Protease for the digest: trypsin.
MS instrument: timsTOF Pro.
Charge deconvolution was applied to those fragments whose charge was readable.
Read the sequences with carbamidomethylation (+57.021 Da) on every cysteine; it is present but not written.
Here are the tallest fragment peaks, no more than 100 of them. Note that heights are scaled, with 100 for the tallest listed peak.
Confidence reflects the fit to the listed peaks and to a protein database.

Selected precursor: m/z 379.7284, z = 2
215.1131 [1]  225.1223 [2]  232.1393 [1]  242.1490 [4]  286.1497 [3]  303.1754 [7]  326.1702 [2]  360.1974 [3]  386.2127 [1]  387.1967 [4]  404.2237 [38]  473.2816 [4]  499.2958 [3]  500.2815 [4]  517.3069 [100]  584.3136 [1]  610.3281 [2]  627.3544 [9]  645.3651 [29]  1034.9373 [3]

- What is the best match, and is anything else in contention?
    LQITAGR (confidence 99%)

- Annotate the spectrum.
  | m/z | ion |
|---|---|
| 215.1131 | y2-NH3+ |
| 225.1223 | b2-NH3+ |
| 232.1393 | y2+ |
| 242.1490 | b2+ |
| 286.1497 | y3-NH3+ |
| 303.1754 | y3+ |
| 386.2127 | y4-H2O+ |
| 387.1967 | y4-NH3+ |
| 404.2237 | y4+ |
| 499.2958 | y5-H2O+ |
| 500.2815 | y5-NH3+ |
| 517.3069 | y5+ |
| 627.3544 | y6-H2O+ |
| 645.3651 | y6+ |

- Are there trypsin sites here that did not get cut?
  No missed cleavages.